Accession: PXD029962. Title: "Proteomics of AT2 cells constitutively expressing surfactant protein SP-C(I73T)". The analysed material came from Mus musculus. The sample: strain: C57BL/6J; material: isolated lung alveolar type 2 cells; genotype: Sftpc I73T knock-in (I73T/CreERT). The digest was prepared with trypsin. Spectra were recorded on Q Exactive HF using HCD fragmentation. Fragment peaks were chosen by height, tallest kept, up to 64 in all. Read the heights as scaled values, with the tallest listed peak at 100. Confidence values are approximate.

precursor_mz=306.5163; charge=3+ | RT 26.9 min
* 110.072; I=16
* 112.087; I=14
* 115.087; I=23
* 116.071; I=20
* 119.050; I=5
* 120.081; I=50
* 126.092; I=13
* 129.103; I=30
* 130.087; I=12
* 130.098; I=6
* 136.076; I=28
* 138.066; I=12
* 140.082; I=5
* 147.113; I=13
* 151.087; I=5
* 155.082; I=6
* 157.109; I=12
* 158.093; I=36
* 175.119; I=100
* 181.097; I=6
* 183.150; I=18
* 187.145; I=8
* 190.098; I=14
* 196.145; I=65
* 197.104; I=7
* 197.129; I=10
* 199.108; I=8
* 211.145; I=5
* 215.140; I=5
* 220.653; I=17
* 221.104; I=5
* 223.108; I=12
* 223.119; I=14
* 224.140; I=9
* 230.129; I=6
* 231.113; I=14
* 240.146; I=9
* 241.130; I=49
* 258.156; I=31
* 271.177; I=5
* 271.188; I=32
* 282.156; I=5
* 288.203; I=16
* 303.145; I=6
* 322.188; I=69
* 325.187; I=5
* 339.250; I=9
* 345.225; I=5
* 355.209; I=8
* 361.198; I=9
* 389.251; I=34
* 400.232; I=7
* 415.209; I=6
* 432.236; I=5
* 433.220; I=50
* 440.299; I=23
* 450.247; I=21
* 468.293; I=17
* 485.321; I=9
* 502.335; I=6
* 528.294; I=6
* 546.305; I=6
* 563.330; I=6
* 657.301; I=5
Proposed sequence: TRPLQFR
Est. probability: 0.99
PTMs: none | Formula: C41H68N14O10 | Monoisotopic mass: 916.5243 Da | Matched intensity: 49% | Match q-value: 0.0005 | Precursor neutral mass: 916.527 Da
Peak identities: y1 +R = 175.119, y2 +F = 322.188, y3 +Q = 450.247, y4 +L = 563.330, b2 +TR = 258.156, b3 +P = 355.209, b4 +L = 468.293, y1-H2O = 157.109, y1-NH3 = 158.093, y3-H2O = 432.236, y3-NH3 = 433.220, y4-NH3 = 546.305, y6-NH3²⁺ = 400.232, b2-H2O = 240.146, b2-NH3 = 241.130, a4 = 440.299, int(PL-CO) = 183.150, int(PL) = 211.145, imm(R-NH3) = 112.087, imm(F) = 120.081